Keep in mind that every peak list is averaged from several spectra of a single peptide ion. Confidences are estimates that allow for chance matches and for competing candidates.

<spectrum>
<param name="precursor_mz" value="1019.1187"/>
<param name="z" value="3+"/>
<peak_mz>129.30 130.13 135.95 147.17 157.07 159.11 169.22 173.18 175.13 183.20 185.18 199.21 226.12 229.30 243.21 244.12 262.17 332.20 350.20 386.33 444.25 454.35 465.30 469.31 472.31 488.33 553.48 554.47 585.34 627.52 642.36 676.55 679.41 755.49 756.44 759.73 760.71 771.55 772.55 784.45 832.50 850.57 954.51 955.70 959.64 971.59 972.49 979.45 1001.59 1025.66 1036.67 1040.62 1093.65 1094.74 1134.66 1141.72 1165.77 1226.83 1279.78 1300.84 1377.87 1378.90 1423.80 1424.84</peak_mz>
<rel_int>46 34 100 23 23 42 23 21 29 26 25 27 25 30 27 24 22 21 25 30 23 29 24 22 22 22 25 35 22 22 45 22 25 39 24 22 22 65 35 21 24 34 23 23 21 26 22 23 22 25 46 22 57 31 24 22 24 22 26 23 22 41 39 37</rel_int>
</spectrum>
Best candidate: M(ox)W(ox)DVDGNEYIDYVGSWGPAIIGHADDK (confidence 0.99)
Formula: C136H191N33O46S; Calculated mass: 3054.3342 Da; Cleavages seen: 13 of 26; Order not shown by the fragments: M1-W2, V4-D5, G6-E8, Y9-V13, G14-S15, P18-I20, H23-D25
Interpreted peaks:
mz,ion
1093.65,y11+
1036.67,y10+
129.30,y1-H2O+
642.36,y6+
159.11,Imm-W
755.49,y7+
1423.80,y14+
1424.84,y14+ isotope
850.57,y8-H2O+ or b7+
1279.78,y12+
350.20,b2+
679.41,b5+
832.50,b7-H2O+
465.30,b3+
756.44,y7+ isotope
147.17,y1+
979.45,b8+
1001.59,b17-H2O++
585.34,y5+
262.17,y2+
332.20,b2-H2O+

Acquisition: Organism of origin: Zea mays. Peptides were fragmented with HCD. Fragment masses are of low resolution, good to about 0.5 m/z.